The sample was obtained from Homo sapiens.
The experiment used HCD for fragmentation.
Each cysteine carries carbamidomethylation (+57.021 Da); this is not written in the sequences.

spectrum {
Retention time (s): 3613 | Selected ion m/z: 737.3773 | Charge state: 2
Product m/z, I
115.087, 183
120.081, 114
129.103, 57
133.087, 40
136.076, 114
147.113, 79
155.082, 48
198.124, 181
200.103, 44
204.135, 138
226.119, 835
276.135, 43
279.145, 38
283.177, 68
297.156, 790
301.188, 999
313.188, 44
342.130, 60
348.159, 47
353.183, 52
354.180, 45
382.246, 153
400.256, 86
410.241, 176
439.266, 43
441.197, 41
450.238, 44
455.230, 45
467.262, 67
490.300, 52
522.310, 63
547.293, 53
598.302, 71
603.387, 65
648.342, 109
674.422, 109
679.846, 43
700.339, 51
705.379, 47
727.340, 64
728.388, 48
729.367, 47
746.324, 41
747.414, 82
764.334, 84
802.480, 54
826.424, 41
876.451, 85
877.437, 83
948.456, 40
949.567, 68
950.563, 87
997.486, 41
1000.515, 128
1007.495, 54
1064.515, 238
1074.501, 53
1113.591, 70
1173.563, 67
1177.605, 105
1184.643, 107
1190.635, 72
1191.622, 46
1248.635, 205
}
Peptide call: PQALGMEVTM[+15.9949]VPGK (confidence 0.99)
Chemical formula: C63H108N16O20S2
Monoisotopic mass: 1472.7367 Da
Protein match: Uroporphyrinogen decarboxylase (UROD, P06132)
Protein's organism: Homo sapiens
Measured neutral mass: 1472.740 Da
Residues whose order the peaks leave open: P1-Q2
Fragment ions:
  129.103 y1-18
  147.113 y1
  155.082 internal-PG
  198.124 a2
  200.103 internal-QA
  204.135 y2
  226.119 b2
  279.145 b3-18
  283.177 y3-18
  297.156 b3
  301.188 y3
  313.188 internal-QAL
  348.159 internal-VTM[+15.9949]
  382.246 y4-18
  400.256 y4
  410.241 b4
  439.266 a5
  450.238 b5-17
  467.262 b5
  547.293 y5
  598.302 b6
  648.342 y6
  679.846 y13-18^2
  705.379 prec-64^2
  727.340 b7
  747.414 y7
  876.451 y8
  1000.515 y10-64
  1007.495 y9
  1064.515 y10
  1074.501 b10
  1173.563 b11
  1177.605 y11
  1184.643 y12-64
  1248.635 y12